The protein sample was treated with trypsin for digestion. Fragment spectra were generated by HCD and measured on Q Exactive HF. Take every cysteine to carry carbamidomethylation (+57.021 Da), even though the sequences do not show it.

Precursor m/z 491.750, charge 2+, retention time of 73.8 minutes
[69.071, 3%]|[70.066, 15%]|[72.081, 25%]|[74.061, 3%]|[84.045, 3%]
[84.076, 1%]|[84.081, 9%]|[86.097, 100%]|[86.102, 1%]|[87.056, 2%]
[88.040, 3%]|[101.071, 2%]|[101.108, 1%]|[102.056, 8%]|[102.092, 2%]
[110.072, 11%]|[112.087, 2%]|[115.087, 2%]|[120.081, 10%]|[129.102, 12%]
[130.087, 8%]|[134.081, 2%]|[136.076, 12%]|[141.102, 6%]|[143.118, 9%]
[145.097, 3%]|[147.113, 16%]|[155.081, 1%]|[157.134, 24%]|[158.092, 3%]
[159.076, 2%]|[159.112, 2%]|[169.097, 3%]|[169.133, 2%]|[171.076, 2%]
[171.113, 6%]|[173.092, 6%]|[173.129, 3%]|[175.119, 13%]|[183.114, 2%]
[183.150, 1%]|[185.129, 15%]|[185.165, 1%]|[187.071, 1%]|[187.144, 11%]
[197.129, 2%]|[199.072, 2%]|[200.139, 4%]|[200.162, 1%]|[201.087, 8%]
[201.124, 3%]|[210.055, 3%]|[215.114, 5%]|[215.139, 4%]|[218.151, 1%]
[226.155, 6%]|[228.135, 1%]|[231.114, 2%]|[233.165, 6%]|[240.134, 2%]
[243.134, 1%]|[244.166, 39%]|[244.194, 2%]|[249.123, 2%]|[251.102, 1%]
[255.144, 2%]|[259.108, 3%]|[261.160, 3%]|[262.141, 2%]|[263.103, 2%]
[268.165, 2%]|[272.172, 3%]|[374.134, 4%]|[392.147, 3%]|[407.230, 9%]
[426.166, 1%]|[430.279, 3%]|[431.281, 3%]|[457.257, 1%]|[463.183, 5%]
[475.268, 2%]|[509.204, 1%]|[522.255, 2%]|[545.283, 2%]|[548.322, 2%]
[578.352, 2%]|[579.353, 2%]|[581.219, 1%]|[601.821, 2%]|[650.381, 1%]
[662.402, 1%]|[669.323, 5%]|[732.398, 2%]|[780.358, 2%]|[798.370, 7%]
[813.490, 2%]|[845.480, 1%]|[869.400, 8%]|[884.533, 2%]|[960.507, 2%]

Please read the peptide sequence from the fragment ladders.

The precursor sits at m/z 491.750 with charge 2+, so the neutral mass is 981.485 Da.

y ions read from the C-terminal end; the starting point is water plus a proton (19.018):
y1 147.113: +128.095 = K
y2 244.166: +97.053 = P
y3 407.230: +163.064 = Y
y4 522.255: +115.025 = D
y5 669.323: +147.068 = F
y6 798.370: +129.047 = E
y7 869.400: +71.030 = A
Delta (MH+ - last y): 113.09 = L/I

The peptide IAEFDYPK is the match, with a theoretical mass of 981.481 Da. Note that the steps do not separate L from I.

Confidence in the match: 99%
Matched peaks:
imm. L/I: 86.097
y2: 244.166
a2: 157.134
y1: 147.113
b2: 185.129
imm. P: 70.066
y1-H2O: 129.102
imm. Y: 136.076
imm. F: 120.081
imm. K-NH3: 84.081
y3: 407.230
y7: 869.400
imm. E: 102.056
y1-NH3: 130.087
internal AE: 201.087
y6: 798.370
y2-H2O: 226.155
internal AE-CO: 173.092
internal AEFD: 463.183
y5: 669.323
internal EFD-H2O: 374.134
imm. D: 88.040
imm. E-H2O: 84.045
internal EFD: 392.147
y4: 522.255
y6-H2O: 780.358
internal FD: 263.103
internal FDY: 426.166
imm. K: 101.108